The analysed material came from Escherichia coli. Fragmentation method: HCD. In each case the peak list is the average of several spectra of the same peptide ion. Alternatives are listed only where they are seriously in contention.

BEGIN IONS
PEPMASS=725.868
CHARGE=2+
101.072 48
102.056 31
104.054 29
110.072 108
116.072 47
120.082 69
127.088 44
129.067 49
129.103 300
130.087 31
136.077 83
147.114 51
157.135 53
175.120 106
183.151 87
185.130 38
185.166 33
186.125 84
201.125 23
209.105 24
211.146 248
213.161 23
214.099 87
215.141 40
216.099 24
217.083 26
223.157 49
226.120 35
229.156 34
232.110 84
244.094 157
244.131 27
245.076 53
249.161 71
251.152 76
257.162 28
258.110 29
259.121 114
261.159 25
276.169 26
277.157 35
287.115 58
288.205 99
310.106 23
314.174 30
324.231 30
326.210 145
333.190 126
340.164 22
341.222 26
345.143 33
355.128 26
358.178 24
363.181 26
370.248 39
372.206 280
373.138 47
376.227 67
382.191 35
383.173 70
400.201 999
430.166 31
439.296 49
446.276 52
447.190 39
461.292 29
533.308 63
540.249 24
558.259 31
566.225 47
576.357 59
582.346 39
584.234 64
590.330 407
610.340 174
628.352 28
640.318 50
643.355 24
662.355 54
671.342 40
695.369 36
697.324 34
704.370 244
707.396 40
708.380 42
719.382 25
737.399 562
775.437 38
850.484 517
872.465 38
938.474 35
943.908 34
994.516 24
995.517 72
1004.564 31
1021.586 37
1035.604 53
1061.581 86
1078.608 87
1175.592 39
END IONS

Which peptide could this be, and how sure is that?
AGDEGK[+43.0058]LFGSIGTR
Match probability: 0.99

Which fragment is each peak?
101.072: a2
102.056: Imm-E
120.082: Imm-F
129.067: b2
175.120: y1
216.099: a3
244.094: b3
276.169: y2
333.190: y3
340.164: internal EGK[+43.0058]-H2O
345.143: a4
355.128: b4-H2O
358.178: internal EGK[+43.0058]
373.138: b4
446.276: y4
533.308: y5
584.234: b6-NH3
590.330: y6
697.324: b7-NH3
719.382: y7-H2O
737.399: y7
850.484: y8
1004.564: y9-NH3
1021.586: y9
1061.581: y10-NH3
1078.608: y10